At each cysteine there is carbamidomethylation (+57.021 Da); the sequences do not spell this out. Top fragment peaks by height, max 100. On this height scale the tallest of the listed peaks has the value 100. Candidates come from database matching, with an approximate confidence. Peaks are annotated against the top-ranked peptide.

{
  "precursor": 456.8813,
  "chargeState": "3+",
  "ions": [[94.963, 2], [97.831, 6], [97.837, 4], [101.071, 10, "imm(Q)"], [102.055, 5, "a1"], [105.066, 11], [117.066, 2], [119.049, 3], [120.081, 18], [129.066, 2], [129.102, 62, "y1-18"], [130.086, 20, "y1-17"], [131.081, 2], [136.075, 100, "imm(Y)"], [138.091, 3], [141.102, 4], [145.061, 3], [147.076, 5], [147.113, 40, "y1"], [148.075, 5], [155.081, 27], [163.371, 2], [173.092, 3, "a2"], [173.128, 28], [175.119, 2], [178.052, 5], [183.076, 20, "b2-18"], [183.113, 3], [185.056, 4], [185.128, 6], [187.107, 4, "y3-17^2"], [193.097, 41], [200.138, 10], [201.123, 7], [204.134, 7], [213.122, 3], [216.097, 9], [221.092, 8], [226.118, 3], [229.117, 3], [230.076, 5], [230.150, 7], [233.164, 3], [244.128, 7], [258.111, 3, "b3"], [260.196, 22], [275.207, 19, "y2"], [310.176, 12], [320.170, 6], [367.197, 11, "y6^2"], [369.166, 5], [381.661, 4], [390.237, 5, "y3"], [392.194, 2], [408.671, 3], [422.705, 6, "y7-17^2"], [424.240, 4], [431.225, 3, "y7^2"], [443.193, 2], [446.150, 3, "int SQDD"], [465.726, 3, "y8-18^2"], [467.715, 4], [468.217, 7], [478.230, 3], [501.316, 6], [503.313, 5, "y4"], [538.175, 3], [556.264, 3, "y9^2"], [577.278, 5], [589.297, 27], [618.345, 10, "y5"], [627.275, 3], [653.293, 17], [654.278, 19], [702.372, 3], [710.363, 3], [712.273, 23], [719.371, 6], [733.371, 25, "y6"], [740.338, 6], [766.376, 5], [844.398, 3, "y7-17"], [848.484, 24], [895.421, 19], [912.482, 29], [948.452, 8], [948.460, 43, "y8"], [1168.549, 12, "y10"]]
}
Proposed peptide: EAGYSQDDIDKK (99%)
Formula: C57H89N15O24
Monoisotopic mass: 1367.6205 Da
Explained intensity: 44%
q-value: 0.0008
Order not fixed by the main ion series: E1-A2

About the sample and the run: The sample analysed here came from Flavobacterium johnsoniae. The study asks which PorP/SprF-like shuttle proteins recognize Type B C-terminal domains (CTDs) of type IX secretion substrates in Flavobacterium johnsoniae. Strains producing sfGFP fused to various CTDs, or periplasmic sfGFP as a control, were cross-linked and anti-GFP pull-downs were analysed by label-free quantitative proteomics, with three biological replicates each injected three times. Conditions of this sample: strain: CJ1827 (streptomycin-resistant derivative of ATCC 17061); material: cell lysate; medium: Casitone Yeast Extract (CYE); extract: anti-GFP co-immunoprecipitation after DSSO cross-linking. Digestion protease: trypsin. The mass spectrometer used for acquisition was Q Exactive Plus. The software merged each recognised isotope cluster into one peak at charge 1.